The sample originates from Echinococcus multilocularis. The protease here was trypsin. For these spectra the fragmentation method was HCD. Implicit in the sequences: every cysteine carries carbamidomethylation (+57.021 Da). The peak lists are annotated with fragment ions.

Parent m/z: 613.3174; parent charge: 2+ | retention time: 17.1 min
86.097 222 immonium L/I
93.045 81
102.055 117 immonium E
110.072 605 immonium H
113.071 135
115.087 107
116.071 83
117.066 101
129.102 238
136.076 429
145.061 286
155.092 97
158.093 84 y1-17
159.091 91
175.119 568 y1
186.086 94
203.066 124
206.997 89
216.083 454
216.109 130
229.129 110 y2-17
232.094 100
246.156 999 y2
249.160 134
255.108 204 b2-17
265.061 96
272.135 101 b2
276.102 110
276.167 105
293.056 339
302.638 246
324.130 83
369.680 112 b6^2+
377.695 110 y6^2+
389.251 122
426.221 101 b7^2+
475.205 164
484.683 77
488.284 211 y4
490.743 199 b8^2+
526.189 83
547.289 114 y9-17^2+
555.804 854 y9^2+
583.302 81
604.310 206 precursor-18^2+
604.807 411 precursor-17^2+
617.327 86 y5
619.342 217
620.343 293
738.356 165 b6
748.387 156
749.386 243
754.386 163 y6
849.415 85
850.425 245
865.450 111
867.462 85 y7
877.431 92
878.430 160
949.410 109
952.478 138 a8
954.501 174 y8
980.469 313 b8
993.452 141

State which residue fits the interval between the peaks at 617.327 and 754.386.
The gap is 137.059, which matches histidine (H), residue mass 137.059.

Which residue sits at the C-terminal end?
Arginine [R].

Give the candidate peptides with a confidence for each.
1) DRSLHELEAR [99%]
Likely co-fragmented peptide: SGSDEETELTR, charge 2, m/z 612.27; its peaks: 145.06 (b2), 232.09 (b3), 276.17 (y2), 389.25 (y3), 619.34 (y5), 748.39 (y6), 877.43 (y7)